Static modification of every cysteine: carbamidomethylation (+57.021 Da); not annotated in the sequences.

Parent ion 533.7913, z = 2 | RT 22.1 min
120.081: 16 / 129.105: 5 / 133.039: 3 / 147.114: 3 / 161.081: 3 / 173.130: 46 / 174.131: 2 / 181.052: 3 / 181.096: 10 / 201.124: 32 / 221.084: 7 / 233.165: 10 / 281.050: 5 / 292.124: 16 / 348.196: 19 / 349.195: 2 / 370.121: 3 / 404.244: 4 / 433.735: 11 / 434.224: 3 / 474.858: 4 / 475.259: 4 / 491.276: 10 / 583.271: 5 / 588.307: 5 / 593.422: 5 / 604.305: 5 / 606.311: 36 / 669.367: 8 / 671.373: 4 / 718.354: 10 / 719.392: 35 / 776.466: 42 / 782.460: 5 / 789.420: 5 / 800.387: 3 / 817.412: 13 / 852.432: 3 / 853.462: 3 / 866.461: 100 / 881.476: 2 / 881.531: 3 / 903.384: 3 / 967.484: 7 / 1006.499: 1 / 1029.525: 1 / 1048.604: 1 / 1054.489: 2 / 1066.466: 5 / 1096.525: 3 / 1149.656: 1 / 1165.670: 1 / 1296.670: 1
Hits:
- SLFIDSGSLK, probability 99%
Molecular formula: C48H79N11O16; Error: -2.4 ppm; Backbone bonds with an ion: 6 of 9; Observed mass: 1065.568 Da; Stretches of unproven order: S1-L2, G7-L9
Ion assignments: 147.114 = y1, 404.244 = y4, 491.276 = y5, 606.311 = y6, 719.392 = y7, 866.461 = y8, 433.735 = y8²⁺, 201.124 = b2, 348.196 = b3, 588.307 = y6-H2O, 173.130 = a2, 120.081 = immonium F

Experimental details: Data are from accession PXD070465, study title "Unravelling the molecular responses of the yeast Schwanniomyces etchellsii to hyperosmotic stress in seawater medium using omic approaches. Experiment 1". Recorded for this sample: organism: Schwanniomyces etchellsii; strain: CECT 11406; material: yeast cells. The digest was prepared with trypsin. Acquisition was done on TripleTOF 6600+.